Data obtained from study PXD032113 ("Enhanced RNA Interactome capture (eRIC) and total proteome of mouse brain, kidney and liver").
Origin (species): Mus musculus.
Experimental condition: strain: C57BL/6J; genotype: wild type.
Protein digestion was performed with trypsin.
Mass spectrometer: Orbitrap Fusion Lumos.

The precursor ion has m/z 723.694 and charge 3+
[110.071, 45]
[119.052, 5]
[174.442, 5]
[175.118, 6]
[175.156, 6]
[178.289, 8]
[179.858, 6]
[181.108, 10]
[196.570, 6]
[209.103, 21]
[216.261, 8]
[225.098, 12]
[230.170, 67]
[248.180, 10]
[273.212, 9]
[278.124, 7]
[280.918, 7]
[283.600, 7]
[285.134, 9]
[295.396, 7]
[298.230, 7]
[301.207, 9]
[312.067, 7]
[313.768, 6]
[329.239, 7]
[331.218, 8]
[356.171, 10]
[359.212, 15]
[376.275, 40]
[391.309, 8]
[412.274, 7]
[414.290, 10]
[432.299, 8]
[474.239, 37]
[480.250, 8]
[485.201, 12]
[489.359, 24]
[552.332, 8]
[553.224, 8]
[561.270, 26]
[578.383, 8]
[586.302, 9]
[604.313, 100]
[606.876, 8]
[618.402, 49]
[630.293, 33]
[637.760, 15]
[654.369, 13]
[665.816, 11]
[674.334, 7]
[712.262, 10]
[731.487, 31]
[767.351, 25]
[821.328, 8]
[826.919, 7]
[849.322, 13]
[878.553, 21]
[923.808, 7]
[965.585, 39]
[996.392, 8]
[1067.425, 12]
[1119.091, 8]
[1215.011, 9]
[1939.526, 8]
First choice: (tmt)-EDSC(triox)HFAHSFIELK(tmt)
Conf.: 90%
Mods: a TMT 6/10/11-plex tag on the N-terminus, trioxidation on C4 and a TMT 6/10/11-plex tag on K14
Theoretical neutral mass: 2168.0614 Da
Intensity explained: 47%
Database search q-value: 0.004
Precursor neutral mass: 2168.060 Da
Stretches of unproven order: none
What each peak is:
y1 +K(tmt): 376.275
y2 +L: 489.359
y3 +E: 618.402
y4 +I: 731.487
y5 +F: 878.553
y6 +S: 965.585
b1 +(tmt)-E: 359.212
b2 +D: 474.239
b3 +S: 561.270
b4 +C(triox): 712.262
b5 +H: 849.322
b6 +F: 996.392
b7 +A: 1067.425
a1: 331.218
a5: 821.328
internal-HFA: 356.171
imm H: 110.071
whole tag: 230.170